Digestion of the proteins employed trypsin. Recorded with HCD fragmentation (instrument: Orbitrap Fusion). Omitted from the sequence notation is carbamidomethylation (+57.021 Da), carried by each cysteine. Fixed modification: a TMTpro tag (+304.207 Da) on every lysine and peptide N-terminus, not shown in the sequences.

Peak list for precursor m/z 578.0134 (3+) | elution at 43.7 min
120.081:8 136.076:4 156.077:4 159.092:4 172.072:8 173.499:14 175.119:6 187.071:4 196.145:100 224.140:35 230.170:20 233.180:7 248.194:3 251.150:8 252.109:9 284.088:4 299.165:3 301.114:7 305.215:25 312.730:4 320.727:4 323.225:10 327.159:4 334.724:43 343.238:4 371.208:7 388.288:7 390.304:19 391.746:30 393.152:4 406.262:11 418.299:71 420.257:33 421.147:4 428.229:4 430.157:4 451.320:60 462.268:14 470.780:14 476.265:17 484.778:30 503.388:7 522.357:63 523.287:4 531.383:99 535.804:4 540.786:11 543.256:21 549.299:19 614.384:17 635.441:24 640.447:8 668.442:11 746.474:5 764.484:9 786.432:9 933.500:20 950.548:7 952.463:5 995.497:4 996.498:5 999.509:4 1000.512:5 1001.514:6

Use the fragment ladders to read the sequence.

The 3+ precursor ion, m/z 578.0134, has neutral mass 1731.018 Da.

y series, reading in from the C-terminus, initial value water plus a proton (19.018):
y1 451.320: +432.302 = K(+304.21)
y2 522.357: +71.037 = A
y3 635.441: +113.084 = L/I
y4 764.484: +129.043 = E
y? 950.548: +186.064 = a gap (could be W, or A + D, or E + G, in either order)
The gap from the last y ion to the whole peptide (MH+) is 781.48, which corresponds to a gap of unknown composition

b fragments, read from the N-terminus, starting with one proton (1.007):
b1 418.299: +417.292 = L/I with the terminal +304.21
b2 531.383: +113.084 = L/I
b3 668.442: +137.059 = H

Given the precursor mass, the b ion at 668.442 and the y ion at 950.548 break bonds that are 114.04 apart: N

Together the steps give LLHN{186.064}ELAK, with each open stretch written as its mass. L = Leu or Ile.

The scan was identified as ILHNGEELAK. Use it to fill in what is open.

- GE: calculated 186.064, observed 186.064
Calculated mass 1731.018 Da; observed 1731.018 Da.

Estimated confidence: 0.99
Assigned peaks:
451.320 → y(1) +K
522.357 → y(2) +A
635.441 → y(3) +L
764.484 → y(4) +E
950.548 → y(6) +GE
418.299 → b(1) +I
531.383 → b(2) +L
668.442 → b(3) +H
334.724 → b(3)^2
391.746 → b(4)^2 +N
420.257 → b(5)^2 +G
484.778 → b(6)^2 +E
549.299 → b(7)^2 +E
746.474 → y(4)-18
476.265 → b(6)-17^2
540.786 → b(7)-17^2
390.304 → a(1)
503.388 → a(2)
640.447 → a(3)
172.072 → NG internal
187.071 → GE internal
251.150 → LH internal
252.109 → HN internal
301.114 → NGE internal
430.157 → NGEE internal
305.215 → intact tag